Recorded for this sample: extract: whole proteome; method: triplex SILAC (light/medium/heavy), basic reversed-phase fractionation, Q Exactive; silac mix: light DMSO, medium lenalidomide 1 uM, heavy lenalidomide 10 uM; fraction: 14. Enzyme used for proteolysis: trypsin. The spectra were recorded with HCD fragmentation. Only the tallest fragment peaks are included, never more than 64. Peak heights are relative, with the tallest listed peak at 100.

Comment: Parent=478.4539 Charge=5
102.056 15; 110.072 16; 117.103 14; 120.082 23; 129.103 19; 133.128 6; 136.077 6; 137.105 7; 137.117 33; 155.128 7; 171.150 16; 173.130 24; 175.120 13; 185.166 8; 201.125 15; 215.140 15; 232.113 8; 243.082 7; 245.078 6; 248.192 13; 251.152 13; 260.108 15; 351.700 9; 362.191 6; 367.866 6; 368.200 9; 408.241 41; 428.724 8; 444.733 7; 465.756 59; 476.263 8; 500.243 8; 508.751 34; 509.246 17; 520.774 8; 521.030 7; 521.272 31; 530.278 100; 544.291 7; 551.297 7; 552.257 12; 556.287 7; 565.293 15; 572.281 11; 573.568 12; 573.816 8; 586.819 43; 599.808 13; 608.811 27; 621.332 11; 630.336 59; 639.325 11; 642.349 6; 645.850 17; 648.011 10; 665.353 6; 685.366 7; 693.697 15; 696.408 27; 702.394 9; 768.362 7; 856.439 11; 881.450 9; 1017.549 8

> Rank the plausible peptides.
KKEEKEDEISLEDLIERER
Chance of being right: 0.99

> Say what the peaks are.
mz,ion
102.06,imm(E)
129.10,b2++
173.13,internal-IS-CO
175.12,y1+
201.13,internal-IS
245.08,internal-ED
351.70,y5++
408.24,y6++
465.76,y7++
500.24,b8-NH3++
508.75,b8++
521.27,y8-H2O++
530.28,y8++
556.29,b9-H2O++
565.29,b9++
572.28,y4-NH3+
586.82,y9++
599.81,b10-H2O++
608.81,b10++
621.33,y10-H2O++
630.34,y10++
665.35,b11++
685.37,y5-NH3+
702.39,y5+